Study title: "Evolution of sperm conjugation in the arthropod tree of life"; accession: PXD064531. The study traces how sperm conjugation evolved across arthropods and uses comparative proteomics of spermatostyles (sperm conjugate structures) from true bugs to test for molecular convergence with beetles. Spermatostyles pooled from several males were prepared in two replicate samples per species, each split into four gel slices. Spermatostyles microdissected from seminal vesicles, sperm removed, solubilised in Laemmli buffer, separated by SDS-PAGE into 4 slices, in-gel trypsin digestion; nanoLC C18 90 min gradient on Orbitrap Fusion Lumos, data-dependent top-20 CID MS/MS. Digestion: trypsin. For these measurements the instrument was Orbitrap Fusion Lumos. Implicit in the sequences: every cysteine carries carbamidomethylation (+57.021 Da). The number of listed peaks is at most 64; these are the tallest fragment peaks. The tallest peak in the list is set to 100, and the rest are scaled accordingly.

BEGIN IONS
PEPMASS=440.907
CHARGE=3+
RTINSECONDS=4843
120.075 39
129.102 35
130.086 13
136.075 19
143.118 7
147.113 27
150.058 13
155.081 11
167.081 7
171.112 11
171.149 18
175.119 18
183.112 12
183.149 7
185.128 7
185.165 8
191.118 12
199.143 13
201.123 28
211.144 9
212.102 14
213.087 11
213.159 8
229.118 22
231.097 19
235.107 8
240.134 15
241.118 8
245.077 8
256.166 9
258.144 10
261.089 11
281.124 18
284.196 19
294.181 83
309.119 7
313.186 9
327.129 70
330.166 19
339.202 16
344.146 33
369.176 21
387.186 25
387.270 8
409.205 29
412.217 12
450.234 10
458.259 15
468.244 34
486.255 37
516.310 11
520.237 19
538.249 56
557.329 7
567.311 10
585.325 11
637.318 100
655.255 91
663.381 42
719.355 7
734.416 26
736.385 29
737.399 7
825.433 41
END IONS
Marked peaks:
mz,ion
147.113,y1 +K
294.181,y2 +F
409.205,y3 +D
538.249,y4 +E
637.318,y5 +V
736.385,y6 +V
256.166,b3 +VGV
486.255,b5 +TE
585.325,b6 +V
130.086,y1-NH3
520.237,y4-H2O
719.355,y6-NH3
339.202,b4-H2O
468.244,b5-H2O
567.311,b6-H2O
129.102,a2
458.259,a5
557.329,a6
240.134,internal-GVT-H2O
258.144,internal-GVT
330.166,internal-VTE
344.146,internal-VED
387.186,internal-GVTE
Likeliest peptide: VGVTEVVVEDFK
Confidence: 99%
Mods: none
Elemental formula: C60H97N13O20
Theoretical neutral mass: 1319.6973 Da
Matched intensity: 46%
Cleavages seen: 8 of 11